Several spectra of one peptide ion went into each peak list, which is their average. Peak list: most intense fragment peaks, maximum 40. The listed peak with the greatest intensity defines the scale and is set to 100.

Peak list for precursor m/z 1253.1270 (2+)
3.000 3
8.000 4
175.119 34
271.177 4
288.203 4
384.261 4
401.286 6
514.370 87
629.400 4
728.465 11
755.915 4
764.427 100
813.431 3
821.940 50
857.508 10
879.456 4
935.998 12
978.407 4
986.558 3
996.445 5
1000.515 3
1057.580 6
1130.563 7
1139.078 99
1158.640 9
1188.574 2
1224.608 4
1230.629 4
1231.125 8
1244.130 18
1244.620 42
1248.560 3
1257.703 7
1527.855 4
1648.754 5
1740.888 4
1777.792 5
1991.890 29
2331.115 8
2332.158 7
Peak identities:
mz,ion
764.427,y13 2+
1139.078,y19 2+
514.370,y4
821.940,y14 2+
1244.620,p-NH3 2+
175.119,y1
1991.890,b17
1244.130,p-H2O 2+
935.998,y16 2+
728.465,y6
857.508,y7
1158.640,y10
2331.115,b20
1257.703,y11
1130.563,y19-NH3 2+
401.286,y3
1057.580,y9
1648.754,b14
1777.792,b15
996.445,b17 2+
271.177,y2-NH3
629.400,y5
978.407,b8
1527.855,y13
755.915,y13-NH3 2+
288.203,y2
879.456,y15 2+
384.261,y3-NH3
1740.888,y15-NH3
1248.560,b10
1000.515,y17 2+
813.431,y14-NH3 2+
986.558,y8
Hits: {"IDYNEIDDNRVTAEEVDILLR": "confident"}
Chemical formula: C107H173N29O40
Theoretical neutral mass: 2504.2395 Da
Explained intensity: 95%
Bond coverage: 17 of 20
Species: Escherichia coli
Order not fixed by the main ion series: I1-D2, Y3-N4, N9-R10

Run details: The material is from Escherichia coli. MS2 fragmentation method: HCD.